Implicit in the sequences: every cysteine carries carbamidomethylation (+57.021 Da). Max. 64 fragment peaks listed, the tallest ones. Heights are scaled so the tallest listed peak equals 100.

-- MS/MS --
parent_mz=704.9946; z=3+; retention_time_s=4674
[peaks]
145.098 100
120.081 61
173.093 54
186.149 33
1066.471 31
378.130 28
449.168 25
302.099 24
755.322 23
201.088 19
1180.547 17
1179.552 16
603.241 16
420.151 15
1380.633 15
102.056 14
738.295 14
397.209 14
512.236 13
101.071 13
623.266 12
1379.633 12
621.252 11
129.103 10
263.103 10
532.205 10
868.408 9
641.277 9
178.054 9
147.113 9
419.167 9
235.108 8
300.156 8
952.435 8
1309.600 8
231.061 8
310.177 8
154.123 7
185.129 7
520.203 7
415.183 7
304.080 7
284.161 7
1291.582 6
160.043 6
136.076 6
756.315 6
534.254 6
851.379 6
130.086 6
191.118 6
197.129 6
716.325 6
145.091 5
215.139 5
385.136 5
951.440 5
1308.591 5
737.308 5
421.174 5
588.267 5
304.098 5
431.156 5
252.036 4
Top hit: TAFDDAIAELDT(-18.01)LNEDSYK [70%]; alternatively TAFDDAIAELD(-18.01)TLNEDSYK [15%]
These differ only in where the modification sits.
Labelled peaks for the leading candidate: 102.056: immonium E, 120.081: immonium F, 129.103: y1-H2O+, 130.086: y1-NH3+, 136.076: immonium Y, 145.098: a2+, 147.113: y1+, 173.093: b2+, 185.129: int(AI), 197.129: int(T(-18.01)L), 201.088: int(AE), 231.061: int(DD), 235.108: int(FD-CO), 263.103: int(FD), 300.156: int(DAI), 302.099: int(DDA), 310.177: y2+, 378.130: int(FDD), 397.209: y3+, 415.183: int(DDAI), 449.168: int(AFDD), 512.236: y4+, 532.205: b5-H2O+, 603.241: b6-H2O+, 621.252: b6+, 623.266: y5-H2O+, 641.277: y5+, 716.325: b7-H2O+, 737.308: y6-H2O+, 738.295: y6-NH3+, 755.322: y6+, 851.379: y7-NH3+, 868.408: y7+, 951.440: y8+, 1066.471: y9+, 1179.552: y10+, 1180.547: y10+ iso1, 1291.582: y11-NH3+, 1308.591: y11+, 1379.633: y12+, 1380.633: y12+ iso1

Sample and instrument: Source species: Homo sapiens. The study investigates how HDAC4 forms a complex with HDAC1/HDAC2 to deacetylate H2BK120 and support homologous recombination DNA repair, and how HDAC4 degradation contributes to senescence. For interactor discovery, GFP-tagged HDAC4 was pulled down from leiomyosarcoma cell lysates with GFP-Trap beads (V5-Trap beads as control) and the co-purified proteins were identified by LC-MS/MS. Recorded for this sample: strain: SK-LMS-1; material: cell lysate; genotype: HDAC4-GFP expression; treatment: HDAC4-GFP pull-down (GFP-Trap beads); extract: immunoprecipitate, in-gel trypsin digest; method: nano LC-MS/MS, Top20 data-dependent acquisition. The digesting enzyme was trypsin. Dissociation method: HCD.